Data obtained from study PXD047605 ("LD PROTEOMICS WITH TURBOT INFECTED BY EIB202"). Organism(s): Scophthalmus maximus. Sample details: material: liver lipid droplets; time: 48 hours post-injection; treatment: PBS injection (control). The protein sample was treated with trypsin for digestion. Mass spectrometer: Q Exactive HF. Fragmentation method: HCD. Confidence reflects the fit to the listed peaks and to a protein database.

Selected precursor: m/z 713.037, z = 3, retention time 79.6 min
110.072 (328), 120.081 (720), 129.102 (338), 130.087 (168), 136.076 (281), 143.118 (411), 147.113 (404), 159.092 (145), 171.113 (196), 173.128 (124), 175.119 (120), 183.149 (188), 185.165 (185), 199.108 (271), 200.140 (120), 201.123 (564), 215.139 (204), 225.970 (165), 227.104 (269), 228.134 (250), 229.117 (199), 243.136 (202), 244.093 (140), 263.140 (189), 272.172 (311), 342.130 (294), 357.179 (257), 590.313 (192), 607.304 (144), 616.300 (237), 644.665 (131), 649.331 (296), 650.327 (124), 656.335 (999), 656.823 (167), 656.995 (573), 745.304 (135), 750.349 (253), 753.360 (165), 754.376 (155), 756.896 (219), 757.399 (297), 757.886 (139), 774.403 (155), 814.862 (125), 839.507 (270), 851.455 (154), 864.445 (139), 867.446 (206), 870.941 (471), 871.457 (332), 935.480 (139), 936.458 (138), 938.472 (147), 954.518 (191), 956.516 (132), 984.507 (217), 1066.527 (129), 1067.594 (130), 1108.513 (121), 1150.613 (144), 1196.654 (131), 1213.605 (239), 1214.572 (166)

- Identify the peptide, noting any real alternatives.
  GLPEDISLVFEALHSQEPR (prob. 99%)

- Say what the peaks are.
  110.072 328 imm(H)
120.081 720 imm(F)
129.102 338 n/a
130.087 168 n/a
136.076 281 n/a
143.118 411 a2
147.113 404 n/a
159.092 145 n/a
171.113 196 b2
173.128 124 n/a
175.119 120 y1
183.149 188 n/a
185.165 185 n/a
199.108 271 n/a
200.140 120 n/a
201.123 564 n/a
215.139 204 n/a
225.970 165 n/a
227.104 269 n/a
228.134 250 n/a
229.117 199 n/a
243.136 202 n/a
244.093 140 n/a
263.140 189 n/a
272.172 311 y2
342.130 294 int(PED)
357.179 257 n/a
590.313 192 n/a
607.304 144 y10++
616.300 237 y5
644.665 131 n/a
649.331 296 n/a
650.327 124 n/a
656.335 999 y17+++
656.823 167 y11++
656.995 573 n/a
745.304 135 n/a
750.349 253 n/a
753.360 165 y6
754.376 155 n/a
756.896 219 y13++
757.399 297 y13++ 13C
757.886 139 n/a
774.403 155 n/a
814.862 125 n/a
839.507 270 n/a
851.455 154 n/a
864.445 139 n/a
867.446 206 n/a
870.941 471 y15++
871.457 332 n/a
935.480 139 y16++
936.458 138 n/a
938.472 147 n/a
954.518 191 n/a
956.516 132 n/a
984.507 217 n/a
1066.527 129 y9
1067.594 130 n/a
1108.513 121 n/a
1150.613 144 n/a
1196.654 131 n/a
1213.605 239 y10
1214.572 166 n/a